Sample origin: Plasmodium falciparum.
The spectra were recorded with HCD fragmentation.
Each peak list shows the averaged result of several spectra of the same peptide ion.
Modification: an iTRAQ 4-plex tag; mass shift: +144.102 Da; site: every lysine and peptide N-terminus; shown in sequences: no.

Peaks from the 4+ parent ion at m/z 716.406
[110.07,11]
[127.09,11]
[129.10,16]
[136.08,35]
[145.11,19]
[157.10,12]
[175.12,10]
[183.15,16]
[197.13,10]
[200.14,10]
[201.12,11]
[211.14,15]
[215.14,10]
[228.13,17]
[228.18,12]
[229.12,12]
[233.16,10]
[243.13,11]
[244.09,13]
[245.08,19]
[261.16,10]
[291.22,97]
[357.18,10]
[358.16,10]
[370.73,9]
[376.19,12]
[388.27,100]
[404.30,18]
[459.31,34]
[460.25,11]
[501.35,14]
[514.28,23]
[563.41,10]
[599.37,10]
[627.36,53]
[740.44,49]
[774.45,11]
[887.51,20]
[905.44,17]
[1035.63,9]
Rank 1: DSISTQELLNEINLLTEEIKK - strong
Chemical formula: C117[13C]9H216N29[15N]3O42
Monoisotopic mass: 2861.5963 Da
Intensity explained: 20%
Residues whose order the peaks leave open: D1-I3, S4-E7, L8-L15, T16-I19
Assigned peaks: 291.22 y1 +K, 563.41 y2 +K, 1035.63 y6, 460.25 b3 +DSI, 905.44 b7, 145.11 cleaved tag